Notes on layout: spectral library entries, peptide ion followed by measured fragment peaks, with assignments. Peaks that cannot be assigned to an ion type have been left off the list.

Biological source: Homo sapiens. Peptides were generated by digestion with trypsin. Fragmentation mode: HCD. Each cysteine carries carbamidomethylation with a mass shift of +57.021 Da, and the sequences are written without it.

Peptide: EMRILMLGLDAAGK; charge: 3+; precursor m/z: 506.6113
{102.055, 25} a1;
{104.053, 59} immonium M;
{129.102, 23} y1-H2O;
{130.086, 20} y1-NH3;
{143.118, 49} int. LG-CO;
{147.113, 39} y1;
{171.113, 29} int. LG;
{204.134, 22} y2;
{275.172, 20} y3;
{286.140, 13} int. GLD;
{315.130, 8} int. DAAG;
{346.209, 27} y4;
{357.178, 9} int. GLDA;
{371.193, 16} int. LDAA;
{417.193, 9} b3;
{461.236, 35} y5;
{512.265, 16} b4-H2O;
{530.276, 14} b4;
{574.321, 18} y6;
{615.362, 10} a5;
{625.350, 28} b5-H2O;
{631.341, 100} y7;
{643.361, 53} b5;
{744.426, 36} y8;
{746.408, 24} a6;
{756.388, 25} b6-H2O;
{774.401, 75} b6;
{887.494, 15} b7;
{944.508, 13} b8
Probability: 99%

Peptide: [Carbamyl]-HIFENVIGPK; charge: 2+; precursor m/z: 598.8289
{110.071, 100} immonium H;
{120.081, 19} immonium F;
{127.087, 17} int. GP-CO;
{129.102, 40} y1-H2O;
{130.086, 9} y1-NH3;
{147.113, 21} y1;
{153.077, 50} a1;
{155.082, 13} int. GP;
{181.072, 61} b1;
{186.123, 6} int. NV-CO;
{214.119, 4} int. NV;
{226.155, 12} y2-H2O;
{233.165, 5} int. IF-CO;
{244.092, 8} int. EN;
{244.166, 37} y2;
{261.160, 4} int. IF;
{294.156, 13} b2;
{301.187, 77} y3;
{343.162, 7} int. ENV;
{391.161, 22} int. FEN;
{414.271, 29} y4;
{490.229, 11} int. FENV;
{504.246, 5} int. IFEN;
{513.342, 4} y5;
{627.382, 8} y6;
{667.283, 10} b5-NH3;
{756.427, 19} y7;
{766.350, 5} b6-NH3;
{903.494, 39} y8;
{1016.578, 12} y9
Probability: 99%

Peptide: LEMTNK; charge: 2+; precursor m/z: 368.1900
{129.103, 5} y1-H2O;
{215.140, 63} a2;
{243.134, 53} b2;
{261.156, 6} y2;
{362.204, 8} y3;
{493.245, 100} y4;
{622.287, 58} y5
Probability: 95%

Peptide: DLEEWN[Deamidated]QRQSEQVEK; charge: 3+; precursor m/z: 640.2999
{102.055, 23} immonium E;
{129.103, 42} y1-H2O;
{130.087, 25} y1-NH3;
{147.113, 48} y1;
{159.092, 11} immonium W;
{201.124, 100} a2;
{215.140, 15} int. LE-CO;
{229.118, 29} b2;
{231.098, 4} int. EE-CO;
{241.084, 9} int. EE-H2O;
{243.135, 9} int. LE;
{258.145, 12} y2-H2O;
{259.094, 4} int. EE;
{276.155, 13} y2;
{358.162, 8} b3;
{566.293, 32} y9^2;
{623.807, 22} y10^2;
{716.845, 26} y11^2;
{719.363, 4} y6;
{781.369, 25} y12^2;
{836.877, 9} y13-H2O^2;
{845.886, 33} y13^2
Probability: 90%